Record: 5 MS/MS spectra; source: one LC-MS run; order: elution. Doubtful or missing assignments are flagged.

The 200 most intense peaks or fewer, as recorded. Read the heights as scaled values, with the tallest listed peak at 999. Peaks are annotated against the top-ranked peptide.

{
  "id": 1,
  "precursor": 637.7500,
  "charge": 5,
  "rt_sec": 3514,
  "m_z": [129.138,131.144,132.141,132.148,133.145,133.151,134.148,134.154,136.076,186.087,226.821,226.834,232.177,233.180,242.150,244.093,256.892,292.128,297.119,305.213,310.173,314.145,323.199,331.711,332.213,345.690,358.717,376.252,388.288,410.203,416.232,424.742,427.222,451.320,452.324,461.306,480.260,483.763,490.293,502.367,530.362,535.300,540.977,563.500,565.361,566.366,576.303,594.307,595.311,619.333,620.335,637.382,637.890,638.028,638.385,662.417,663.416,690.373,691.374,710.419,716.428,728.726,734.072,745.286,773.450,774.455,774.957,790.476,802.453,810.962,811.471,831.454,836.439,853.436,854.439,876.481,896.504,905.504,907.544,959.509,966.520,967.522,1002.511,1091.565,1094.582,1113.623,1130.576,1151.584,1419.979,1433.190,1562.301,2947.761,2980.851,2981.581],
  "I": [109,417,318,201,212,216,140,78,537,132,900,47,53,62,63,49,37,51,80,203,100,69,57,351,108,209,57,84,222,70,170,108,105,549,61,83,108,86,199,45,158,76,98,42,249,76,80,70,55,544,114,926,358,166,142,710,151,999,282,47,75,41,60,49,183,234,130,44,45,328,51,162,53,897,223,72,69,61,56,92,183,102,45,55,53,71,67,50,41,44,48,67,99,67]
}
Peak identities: y1 +K[+304.2071] at 451.320, y2 +N at 565.361, y3 +P at 662.417, y3(2+) at 331.711, y4 +Q at 790.476, y5 +D at 905.504, y7 +GE at 1091.565, y9(2+) +PK[+304.2071] at 810.962, y9(3+) at 540.977, y11(2+) +GN at 896.504, b1 +[+304.2071]-A at 376.252, b2 +N at 490.293, b3 +E at 619.333, b4 +A at 690.373, b5 +Y at 853.436, b6 +L at 966.520, b7 +Q at 1094.582, y3-NH3(2+) at 323.199, y4-NH3 at 773.450, y9-NH3(2+) at 802.453, internal QG at 186.087, internal LQ at 242.150, internal NE at 244.093, internal QGQ at 314.145, internal PK[+304.2071]-CO at 502.367, internal PK[+304.2071] at 530.362, internal PK[+304.2071]GE at 716.428, internal PK[+304.2071]GED at 831.454, internal PK[+304.2071]GEDQ at 959.509, Y immonium at 136.076, tag ion at 305.213, reporter ion at 129.138, reporter ion at 131.144, reporter ion at 132.141, reporter ion at 132.148, reporter ion at 133.145, reporter ion at 133.151, reporter ion at 134.148, reporter ion at 134.154, y3(2+) iso1 at 332.213, y1 iso1 at 452.324, y2 iso1 at 566.366, b3 iso1 at 620.335, y3 iso1 at 663.416, b4 iso1 at 691.374, y4-NH3 iso1 at 774.455, y9(2+) iso1 at 811.471, b5 iso1 at 854.439, b6 iso1 at 967.522
Best match: [+304.2071]-ANEAYLQGQLGNPK[+304.2071]GEDQPNK[+304.2071] picked at isotope +1, 99%

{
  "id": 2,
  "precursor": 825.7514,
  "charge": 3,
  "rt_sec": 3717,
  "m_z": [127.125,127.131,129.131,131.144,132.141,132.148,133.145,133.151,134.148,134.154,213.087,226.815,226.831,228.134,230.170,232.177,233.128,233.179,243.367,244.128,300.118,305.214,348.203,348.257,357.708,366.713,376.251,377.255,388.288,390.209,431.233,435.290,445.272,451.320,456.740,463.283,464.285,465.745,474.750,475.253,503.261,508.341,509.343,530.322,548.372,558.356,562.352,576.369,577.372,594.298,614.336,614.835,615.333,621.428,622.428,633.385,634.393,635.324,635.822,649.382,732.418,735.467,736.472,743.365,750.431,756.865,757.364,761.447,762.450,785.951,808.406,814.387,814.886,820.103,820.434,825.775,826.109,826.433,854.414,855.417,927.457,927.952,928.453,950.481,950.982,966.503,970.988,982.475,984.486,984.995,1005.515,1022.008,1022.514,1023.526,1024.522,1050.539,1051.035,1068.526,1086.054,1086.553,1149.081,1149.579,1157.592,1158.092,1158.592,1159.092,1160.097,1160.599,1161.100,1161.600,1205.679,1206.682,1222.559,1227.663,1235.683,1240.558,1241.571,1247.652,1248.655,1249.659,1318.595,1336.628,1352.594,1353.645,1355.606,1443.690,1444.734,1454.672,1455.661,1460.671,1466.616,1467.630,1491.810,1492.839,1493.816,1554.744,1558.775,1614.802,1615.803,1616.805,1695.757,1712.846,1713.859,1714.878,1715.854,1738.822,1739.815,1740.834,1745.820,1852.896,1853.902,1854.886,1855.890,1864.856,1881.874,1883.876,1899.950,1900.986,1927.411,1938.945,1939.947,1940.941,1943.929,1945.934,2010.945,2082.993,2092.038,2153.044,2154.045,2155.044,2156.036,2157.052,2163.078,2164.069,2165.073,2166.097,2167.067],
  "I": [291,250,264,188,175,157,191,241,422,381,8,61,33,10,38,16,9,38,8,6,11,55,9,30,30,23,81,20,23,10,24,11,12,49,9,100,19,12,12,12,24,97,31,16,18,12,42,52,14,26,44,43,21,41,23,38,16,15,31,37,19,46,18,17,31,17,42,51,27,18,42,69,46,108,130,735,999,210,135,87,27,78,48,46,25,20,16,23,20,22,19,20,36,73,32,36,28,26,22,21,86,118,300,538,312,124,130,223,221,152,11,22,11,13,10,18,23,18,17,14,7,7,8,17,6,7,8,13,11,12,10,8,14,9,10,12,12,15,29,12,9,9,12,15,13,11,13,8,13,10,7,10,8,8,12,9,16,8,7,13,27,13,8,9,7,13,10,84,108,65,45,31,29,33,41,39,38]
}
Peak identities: nothing assigned
Best match: not identified

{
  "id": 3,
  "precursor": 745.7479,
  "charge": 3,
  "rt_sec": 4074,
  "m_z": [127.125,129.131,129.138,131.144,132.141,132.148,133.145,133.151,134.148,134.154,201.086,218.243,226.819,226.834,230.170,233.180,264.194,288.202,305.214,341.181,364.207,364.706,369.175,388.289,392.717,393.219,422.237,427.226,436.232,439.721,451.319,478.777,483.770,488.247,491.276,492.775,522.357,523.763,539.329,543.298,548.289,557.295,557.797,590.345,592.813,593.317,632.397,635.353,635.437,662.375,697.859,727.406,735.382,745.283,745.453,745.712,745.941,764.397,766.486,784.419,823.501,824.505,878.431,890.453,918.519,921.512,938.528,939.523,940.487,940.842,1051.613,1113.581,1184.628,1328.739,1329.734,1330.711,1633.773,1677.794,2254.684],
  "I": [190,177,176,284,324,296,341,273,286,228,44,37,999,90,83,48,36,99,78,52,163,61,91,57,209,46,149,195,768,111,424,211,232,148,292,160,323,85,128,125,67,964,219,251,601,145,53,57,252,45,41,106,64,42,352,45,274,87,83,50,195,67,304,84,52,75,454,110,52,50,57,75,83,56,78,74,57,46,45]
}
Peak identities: y1 +K[+304.2071] at 451.319, y2 +A at 522.357, y3 +L at 635.437, y4 +M at 766.486, y5 +G at 823.501, y6 +N[+0.9840] at 938.528, y7 +I at 1051.613, b2 +[+304.2071]-AD at 491.276, b3 +V at 590.345, b4 +H at 727.406, b4(2+) at 364.207, b5 +G at 784.419, b5(2+) at 392.717, b6(2+) +S at 436.232, b7(2+) +L at 492.775, b8 +E at 1113.581, b8(2+) at 557.295, b9 +A at 1184.628, b9(2+) at 592.813, b12(2+) +IN[+0.9840]G at 735.382, y6-NH3 at 921.512, b6-H2O(2+) at 427.226, b7-H2O(2+) at 483.770, b8-H2O(2+) at 548.289, b11-H2O(2+) at 697.859, internal EA at 201.086, tag ion at 305.214, reporter ion at 127.125, reporter ion at 129.131, reporter ion at 129.138, reporter ion at 131.144, reporter ion at 132.141, reporter ion at 132.148, reporter ion at 133.145, reporter ion at 133.151, reporter ion at 134.148, reporter ion at 134.154, b4(2+) iso1 at 364.706, b5(2+) iso1 at 393.219, b8(2+) iso1 at 557.797, b9(2+) iso1 at 593.317, y5 iso1 at 824.505
Best match: [+304.2071]-ADVHGSLEAIN[+0.9840]GMLAK[+304.2071], 99%

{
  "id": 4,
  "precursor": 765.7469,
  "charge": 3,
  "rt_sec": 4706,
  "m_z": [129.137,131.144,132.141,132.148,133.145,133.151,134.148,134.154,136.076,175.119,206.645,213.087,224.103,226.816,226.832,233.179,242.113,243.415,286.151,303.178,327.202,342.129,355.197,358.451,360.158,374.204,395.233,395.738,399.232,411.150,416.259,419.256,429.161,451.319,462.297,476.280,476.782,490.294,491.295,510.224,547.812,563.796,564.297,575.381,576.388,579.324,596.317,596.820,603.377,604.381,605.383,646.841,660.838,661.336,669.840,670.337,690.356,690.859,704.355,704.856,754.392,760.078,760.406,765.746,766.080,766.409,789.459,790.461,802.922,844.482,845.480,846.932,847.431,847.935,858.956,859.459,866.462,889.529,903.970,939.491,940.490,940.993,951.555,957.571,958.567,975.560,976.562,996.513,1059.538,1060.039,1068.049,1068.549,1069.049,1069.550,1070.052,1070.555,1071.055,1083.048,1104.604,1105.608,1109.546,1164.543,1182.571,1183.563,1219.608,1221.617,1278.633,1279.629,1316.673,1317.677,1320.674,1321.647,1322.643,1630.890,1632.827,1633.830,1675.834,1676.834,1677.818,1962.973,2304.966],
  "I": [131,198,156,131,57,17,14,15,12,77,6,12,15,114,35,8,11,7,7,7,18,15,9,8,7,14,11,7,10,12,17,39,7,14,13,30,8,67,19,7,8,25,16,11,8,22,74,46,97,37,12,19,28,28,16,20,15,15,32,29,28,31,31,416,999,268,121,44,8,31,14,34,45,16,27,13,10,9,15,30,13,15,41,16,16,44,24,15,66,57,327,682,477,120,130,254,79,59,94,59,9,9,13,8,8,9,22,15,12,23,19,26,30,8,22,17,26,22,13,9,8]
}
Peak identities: y1 +R at 175.119, y2 +Q at 303.178, y3 +L at 416.259, y4 +Y at 579.324, y6 +PL at 789.459, y6(2+) at 395.233, y8 +SV at 975.560, y9 +E at 1104.604, y11(2+) +PD[+21.9819] at 669.840, y15(2+) at 846.932, b1 +[+304.2071]-N at 419.256, b2 +A at 490.294, b3 +I at 603.377, b6 +PSG at 844.482, b7 +I at 957.571, b10 +PD[+21.9819]E at 1320.674, y2-NH3 at 286.151, y3-NH3 at 399.232, y11-NH3 at 1321.647, y11-H2O(2+) at 660.838, y15-NH3 at 1675.834, a2 at 462.297, a3 at 575.381, precursor-NH3(3+) at 760.078, precursor(3+) at 765.746, internal PSG-H2O at 224.103, internal PSG at 242.113, internal IPSG at 355.197, internal PLY at 374.204, Y immonium at 136.076, reporter ion at 129.137, reporter ion at 131.144, reporter ion at 132.141, reporter ion at 132.148, reporter ion at 133.145, reporter ion at 133.151, reporter ion at 134.148, reporter ion at 134.154, y6(2+) iso1 at 395.738, b2 iso1 at 491.295, a3 iso1 at 576.388, b3 iso1 at 604.381, b3 iso2 at 605.383, y11-H2O(2+) iso1 at 661.336, y11(2+) iso1 at 670.337, precursor-NH3(3+) iso1 at 760.406, precursor(3+) iso1 at 766.080, precursor(3+) iso2 at 766.409, y6 iso1 at 790.461, b6 iso1 at 845.480, y15(2+) iso1 at 847.431, y15(2+) iso2 at 847.935, b7 iso1 at 958.567, y8 iso1 at 976.562, y9 iso1 at 1105.608, y11-NH3 iso1 at 1322.643, y15-NH3 iso1 at 1676.834
Best match: [+304.2071]-NAIPSGIPDESVPLYLQR, carrying a sodium ion in place of a proton (+21.982 Da) at an undetermined site, 90%

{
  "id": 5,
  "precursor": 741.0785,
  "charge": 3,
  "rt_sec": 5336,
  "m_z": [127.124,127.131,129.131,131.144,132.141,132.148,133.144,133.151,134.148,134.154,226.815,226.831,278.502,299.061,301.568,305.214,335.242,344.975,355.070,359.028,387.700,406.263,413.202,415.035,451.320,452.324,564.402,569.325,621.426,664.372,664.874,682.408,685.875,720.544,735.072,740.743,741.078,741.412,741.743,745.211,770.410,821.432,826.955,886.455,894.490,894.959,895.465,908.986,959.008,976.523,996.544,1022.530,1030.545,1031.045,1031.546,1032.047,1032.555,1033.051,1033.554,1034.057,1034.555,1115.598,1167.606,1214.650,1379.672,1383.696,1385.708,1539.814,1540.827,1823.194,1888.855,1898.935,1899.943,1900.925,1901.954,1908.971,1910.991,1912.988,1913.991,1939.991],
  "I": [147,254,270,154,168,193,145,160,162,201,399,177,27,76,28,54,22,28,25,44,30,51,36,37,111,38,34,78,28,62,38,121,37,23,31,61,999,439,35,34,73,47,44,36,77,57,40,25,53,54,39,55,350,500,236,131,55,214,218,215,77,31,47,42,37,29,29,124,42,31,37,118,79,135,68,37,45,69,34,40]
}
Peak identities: y1 +K[+304.2071] at 451.320, y7 at 1115.598, y8 +V at 1214.650, y9(2+) +I at 664.372, y11 +PD at 1539.814, y11(2+) at 770.410, y12(2+) +L at 826.955, b1 +[+304.2071]-T at 406.263, b2 +Y at 569.325, b3 +L at 682.408, b5 +PD at 894.490, precursor-H2O(3+) at 735.072, precursor(3+) at 741.078, tag ion at 305.214, reporter ion at 127.124, reporter ion at 127.131, reporter ion at 129.131, reporter ion at 131.144, reporter ion at 132.141, reporter ion at 132.148, reporter ion at 133.144, reporter ion at 133.151, reporter ion at 134.148, reporter ion at 134.154, y1 iso1 at 452.324, y9(2+) iso1 at 664.874, precursor(3+) iso1 at 741.412, precursor(3+) iso2 at 741.743, y11 iso1 at 1540.827
Best match: [+304.2071]-TYLPDIVIEAAEEK[+304.2071] plus a sodium ion in place of a proton (+21.982 Da), site not determined, 90%

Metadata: The digestion used trypsin. Analysis was carried out on Orbitrap Fusion Lumos.